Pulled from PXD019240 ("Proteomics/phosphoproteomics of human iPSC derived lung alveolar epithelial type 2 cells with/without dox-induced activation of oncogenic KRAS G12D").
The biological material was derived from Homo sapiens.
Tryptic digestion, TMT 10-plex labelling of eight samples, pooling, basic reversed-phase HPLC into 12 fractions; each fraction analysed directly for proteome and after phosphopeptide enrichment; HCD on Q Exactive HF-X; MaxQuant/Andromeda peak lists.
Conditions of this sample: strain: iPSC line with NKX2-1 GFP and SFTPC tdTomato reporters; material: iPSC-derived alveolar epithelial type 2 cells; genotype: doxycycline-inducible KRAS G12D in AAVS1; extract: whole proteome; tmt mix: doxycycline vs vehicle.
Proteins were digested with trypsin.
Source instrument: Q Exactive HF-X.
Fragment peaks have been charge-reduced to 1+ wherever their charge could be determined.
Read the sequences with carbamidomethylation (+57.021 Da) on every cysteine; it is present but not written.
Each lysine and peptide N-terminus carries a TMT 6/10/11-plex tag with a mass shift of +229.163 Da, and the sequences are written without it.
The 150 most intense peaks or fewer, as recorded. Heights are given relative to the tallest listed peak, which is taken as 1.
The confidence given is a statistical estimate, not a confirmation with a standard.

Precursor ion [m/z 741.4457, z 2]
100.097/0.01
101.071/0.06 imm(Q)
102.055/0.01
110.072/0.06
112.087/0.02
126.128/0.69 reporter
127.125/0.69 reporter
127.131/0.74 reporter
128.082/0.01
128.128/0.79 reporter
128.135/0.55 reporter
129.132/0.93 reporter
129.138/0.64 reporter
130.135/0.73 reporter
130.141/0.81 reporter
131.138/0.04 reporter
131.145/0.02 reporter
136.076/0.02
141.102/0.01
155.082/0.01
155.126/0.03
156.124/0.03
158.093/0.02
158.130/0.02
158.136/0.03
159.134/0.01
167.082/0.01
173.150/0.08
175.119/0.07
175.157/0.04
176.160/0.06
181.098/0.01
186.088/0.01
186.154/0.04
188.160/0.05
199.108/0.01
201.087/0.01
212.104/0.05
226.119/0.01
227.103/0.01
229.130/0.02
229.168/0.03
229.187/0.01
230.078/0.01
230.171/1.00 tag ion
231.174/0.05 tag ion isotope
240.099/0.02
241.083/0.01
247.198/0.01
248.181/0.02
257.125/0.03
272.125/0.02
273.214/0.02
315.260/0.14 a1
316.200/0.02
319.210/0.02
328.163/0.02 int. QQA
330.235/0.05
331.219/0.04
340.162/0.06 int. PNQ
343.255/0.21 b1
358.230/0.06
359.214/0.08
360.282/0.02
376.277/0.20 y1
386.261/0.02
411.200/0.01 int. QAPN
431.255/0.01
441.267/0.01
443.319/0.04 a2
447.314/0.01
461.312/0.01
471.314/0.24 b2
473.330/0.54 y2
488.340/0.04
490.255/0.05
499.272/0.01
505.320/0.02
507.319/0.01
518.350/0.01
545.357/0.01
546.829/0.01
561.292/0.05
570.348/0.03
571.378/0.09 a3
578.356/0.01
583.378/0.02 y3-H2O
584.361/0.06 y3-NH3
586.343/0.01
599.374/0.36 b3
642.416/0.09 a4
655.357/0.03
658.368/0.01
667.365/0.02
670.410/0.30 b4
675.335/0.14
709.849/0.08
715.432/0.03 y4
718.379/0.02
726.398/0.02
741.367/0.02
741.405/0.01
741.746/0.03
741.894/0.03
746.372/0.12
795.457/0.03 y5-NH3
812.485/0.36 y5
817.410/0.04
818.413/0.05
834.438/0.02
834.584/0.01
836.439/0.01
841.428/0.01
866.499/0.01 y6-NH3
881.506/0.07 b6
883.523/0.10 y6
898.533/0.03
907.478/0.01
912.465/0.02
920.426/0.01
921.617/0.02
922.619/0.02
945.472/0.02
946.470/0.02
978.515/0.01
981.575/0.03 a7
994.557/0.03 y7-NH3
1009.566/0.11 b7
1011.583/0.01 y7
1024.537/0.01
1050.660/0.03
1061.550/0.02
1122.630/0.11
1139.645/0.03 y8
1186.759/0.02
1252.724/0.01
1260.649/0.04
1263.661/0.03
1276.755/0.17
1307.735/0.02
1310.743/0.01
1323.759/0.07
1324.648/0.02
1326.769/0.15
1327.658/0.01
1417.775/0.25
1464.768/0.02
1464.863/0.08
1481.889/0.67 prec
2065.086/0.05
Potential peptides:
1. LQQAPNQPK (prob. 99%)
Modified residues: only the fixed ones; Precursor error: +0.1 ppm; Matched intensity: 77%; Backbone bonds with an ion: 8 of 8; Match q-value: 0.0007; From protein: BRCA2-interacting transcriptional repressor EMSY (EMSY, Q7Z589); Position in protein: 1058-1066; Precursor neutral mass: 1480.877 Da; Order not shown by the fragments: none